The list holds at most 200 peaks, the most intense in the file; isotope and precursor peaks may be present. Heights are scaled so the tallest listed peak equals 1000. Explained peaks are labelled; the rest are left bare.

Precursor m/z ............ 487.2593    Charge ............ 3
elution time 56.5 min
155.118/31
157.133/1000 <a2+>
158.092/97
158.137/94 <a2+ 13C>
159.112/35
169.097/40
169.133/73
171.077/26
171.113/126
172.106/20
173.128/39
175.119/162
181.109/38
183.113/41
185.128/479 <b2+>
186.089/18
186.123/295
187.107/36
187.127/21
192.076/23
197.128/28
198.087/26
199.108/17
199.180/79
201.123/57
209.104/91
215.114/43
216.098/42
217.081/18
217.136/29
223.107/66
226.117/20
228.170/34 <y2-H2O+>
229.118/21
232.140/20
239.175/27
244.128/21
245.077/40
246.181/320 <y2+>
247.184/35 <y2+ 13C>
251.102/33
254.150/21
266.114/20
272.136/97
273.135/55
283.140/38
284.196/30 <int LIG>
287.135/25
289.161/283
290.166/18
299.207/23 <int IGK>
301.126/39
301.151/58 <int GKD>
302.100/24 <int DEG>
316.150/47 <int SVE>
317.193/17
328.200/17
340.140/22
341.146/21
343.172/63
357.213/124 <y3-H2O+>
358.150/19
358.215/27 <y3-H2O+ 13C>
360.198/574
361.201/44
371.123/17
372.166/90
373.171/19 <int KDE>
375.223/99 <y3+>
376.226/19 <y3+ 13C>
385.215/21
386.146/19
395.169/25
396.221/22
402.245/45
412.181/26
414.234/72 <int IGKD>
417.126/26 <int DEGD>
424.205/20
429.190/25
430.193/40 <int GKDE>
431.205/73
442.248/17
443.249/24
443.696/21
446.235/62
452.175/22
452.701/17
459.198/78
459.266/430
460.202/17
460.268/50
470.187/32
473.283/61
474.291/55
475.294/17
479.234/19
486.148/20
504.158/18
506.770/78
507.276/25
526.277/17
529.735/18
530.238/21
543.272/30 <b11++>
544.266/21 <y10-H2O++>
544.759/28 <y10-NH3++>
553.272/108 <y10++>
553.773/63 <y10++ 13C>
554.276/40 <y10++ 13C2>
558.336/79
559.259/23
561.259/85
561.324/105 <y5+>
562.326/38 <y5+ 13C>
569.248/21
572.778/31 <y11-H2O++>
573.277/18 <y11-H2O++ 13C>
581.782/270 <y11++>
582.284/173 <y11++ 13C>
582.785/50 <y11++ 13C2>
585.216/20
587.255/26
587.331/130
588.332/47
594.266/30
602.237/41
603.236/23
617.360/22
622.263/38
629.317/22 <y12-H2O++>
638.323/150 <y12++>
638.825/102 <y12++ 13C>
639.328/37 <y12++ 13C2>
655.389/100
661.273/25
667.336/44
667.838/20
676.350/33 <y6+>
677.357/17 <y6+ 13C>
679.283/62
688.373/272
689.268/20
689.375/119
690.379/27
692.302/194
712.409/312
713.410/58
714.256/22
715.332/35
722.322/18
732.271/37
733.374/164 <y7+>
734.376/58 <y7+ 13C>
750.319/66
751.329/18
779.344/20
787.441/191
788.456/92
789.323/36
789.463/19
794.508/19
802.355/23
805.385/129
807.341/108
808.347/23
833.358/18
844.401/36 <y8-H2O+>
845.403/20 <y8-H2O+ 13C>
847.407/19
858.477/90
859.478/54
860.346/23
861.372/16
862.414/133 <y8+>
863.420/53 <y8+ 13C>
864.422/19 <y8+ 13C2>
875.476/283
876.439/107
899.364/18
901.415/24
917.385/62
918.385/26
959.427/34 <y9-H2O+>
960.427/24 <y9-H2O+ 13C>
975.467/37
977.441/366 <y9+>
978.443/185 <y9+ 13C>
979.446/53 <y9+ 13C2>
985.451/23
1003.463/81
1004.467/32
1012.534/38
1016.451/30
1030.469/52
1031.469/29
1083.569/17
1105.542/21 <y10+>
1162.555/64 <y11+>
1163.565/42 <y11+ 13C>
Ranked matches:
#1 ALIGKDEGDSVEVK, very strong
Error: -0.4 ppm
Explained intensity: 38%
Protein: Transcription elongation factor GreA (greA, Q5LXA4)
Order not shown by the fragments: A1-L2, S10-V11, V13-K14
Probably mixed in: GASYAHYGPVVAGGR (3+), giving y1+ = 175.119, b3+ = 216.098, y2+ = 232.140, y3+ = 289.161, y4+ = 360.198, y5+ = 459.266, y6+ = 558.336, b6+ = 587.255, y7+ = 655.389, y8+ = 712.409, b7+ = 750.319, b8+ = 807.341, y9+ = 875.476, b10+ = 1003.463, y10+ = 1012.534, y11+ = 1083.569

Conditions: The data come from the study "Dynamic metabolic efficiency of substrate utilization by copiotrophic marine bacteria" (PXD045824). Species listed for the study: Alteromonas macleodii and Ruegeria pomeroyi DSS-3. Proteins were cut into peptides with trypsin. Which instrument? Orbitrap Fusion.